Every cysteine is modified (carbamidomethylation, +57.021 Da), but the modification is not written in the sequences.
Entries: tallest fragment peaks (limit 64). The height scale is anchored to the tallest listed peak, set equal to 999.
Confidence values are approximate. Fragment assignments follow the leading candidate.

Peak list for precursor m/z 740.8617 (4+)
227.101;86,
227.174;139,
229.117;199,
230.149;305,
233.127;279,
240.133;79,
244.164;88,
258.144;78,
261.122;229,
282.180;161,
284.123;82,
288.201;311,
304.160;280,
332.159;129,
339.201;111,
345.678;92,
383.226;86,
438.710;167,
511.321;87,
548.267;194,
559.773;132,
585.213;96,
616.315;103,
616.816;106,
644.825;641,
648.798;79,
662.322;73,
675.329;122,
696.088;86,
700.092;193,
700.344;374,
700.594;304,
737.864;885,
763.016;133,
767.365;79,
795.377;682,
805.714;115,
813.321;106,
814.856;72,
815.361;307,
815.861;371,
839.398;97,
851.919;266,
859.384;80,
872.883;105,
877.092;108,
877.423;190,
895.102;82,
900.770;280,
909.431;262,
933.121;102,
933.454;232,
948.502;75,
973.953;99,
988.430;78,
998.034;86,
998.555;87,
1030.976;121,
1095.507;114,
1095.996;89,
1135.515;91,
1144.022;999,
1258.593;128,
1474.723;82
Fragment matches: 227.101 -> internal PE | 227.174 -> internal LL | 229.117 -> internal DI | 230.149 -> internal TK | 233.127 -> a2 | 261.122 -> b2 | 282.180 -> internal PAL | 304.160 -> y2 | 332.159 -> b3 | 345.678 -> y5^2 | 383.226 -> internal PALT | 438.710 -> y7^2 | 511.321 -> internal PALTK | 559.773 -> y9^2 | 585.213 -> internal PENED | 616.315 -> y10^2 | 616.816 -> y10^2 13C | 644.825 -> y11^2 | 700.092 -> y24^4 | 700.344 -> y24^4 13C | 700.594 -> y24^4 13C2 | 737.864 -> y12^2 | 763.016 -> y19^3 | 795.377 -> y13^2 | 805.714 -> y20^3 | 839.398 -> y21^3 | 851.919 -> y14^2 | 859.384 -> y7-17 | 877.092 -> y22^3 | 877.423 -> y22^3 13C | 900.770 -> y23^3 | 909.431 -> y15^2 | 933.121 -> y24^3 | 933.454 -> y24^3 13C | 973.953 -> y16^2 | 988.430 -> y8-17 | 1030.976 -> y17^2 | 1135.515 -> y19-17^2 | 1144.022 -> y19^2 | 1258.593 -> b11 | 1474.723 -> y12
Suggested sequence: YPALTKPENEDIDWGLLEGETREER (high, 99%)
Modifications: none | Formula: C129H198N34O46 | Calculated monoisotopic mass: 2959.4199 Da | Error: -0.8 ppm | Backbone bonds with an ion: 18 of 24 | Taxon: Sparus aurata | Order not shown by the fragments: P7-E8, L17-E18, G19-E20, T21-E23, E24-R25

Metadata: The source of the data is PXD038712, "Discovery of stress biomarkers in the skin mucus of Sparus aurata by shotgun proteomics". Sample source (organism): Sparus aurata. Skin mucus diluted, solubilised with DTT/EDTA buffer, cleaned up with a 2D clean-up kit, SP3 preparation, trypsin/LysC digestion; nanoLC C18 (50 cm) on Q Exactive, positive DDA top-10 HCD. Experimental condition: material: skin mucus; treatment: hypoxia. Proteins were digested with trypsin. What were the spectra measured on? Q Exactive.